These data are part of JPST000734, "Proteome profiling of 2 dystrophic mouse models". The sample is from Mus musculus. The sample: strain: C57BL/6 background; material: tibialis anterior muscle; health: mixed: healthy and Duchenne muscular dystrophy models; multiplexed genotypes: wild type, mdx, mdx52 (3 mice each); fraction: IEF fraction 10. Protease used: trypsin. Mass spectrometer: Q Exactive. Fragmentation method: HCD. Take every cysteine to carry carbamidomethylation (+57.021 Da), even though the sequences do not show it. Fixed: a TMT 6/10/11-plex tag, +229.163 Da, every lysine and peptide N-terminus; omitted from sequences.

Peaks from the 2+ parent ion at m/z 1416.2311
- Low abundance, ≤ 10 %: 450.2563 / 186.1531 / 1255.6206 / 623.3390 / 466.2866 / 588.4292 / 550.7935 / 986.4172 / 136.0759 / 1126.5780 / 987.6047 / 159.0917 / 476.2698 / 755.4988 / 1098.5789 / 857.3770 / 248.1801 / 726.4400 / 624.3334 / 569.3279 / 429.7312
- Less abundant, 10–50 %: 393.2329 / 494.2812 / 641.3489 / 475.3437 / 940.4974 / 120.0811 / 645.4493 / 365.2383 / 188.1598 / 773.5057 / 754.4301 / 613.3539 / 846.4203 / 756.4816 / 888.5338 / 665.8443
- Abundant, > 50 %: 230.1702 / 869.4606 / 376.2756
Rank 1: YTFLDAWEAM(ox)EELVDQGLVK
Assignment confidence: 99%
Mass error: -1.0 ppm
Explained intensity: 87%
Bonds covered: 15 of 19
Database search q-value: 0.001
Organism: Mus musculus
Neutral mass: 2830.448 Da
Order not fixed by the main ion series: A9-L13
Ions assigned:
376.2756 y1 +K
475.3437 y2 +V
588.4292 y3 +L
645.4493 y4 +G
773.5057 y5 +Q
888.5338 y6 +D
987.6047 y7 +V
393.2329 b1 +Y
494.2812 b2 +T
641.3489 b3 +F
754.4301 b4 +L
869.4606 b5 +D
940.4974 b6 +A
1126.5780 b7 +W
1255.6206 b8 +E
756.4816 y5-NH3
476.2698 b2-H2O
623.3390 b3-H2O
365.2383 a1
466.2866 a2
613.3539 a3
726.4400 a4
1098.5789 a7
120.0811 imm. F
136.0759 imm. Y
159.0917 imm. W
230.1702 tag ion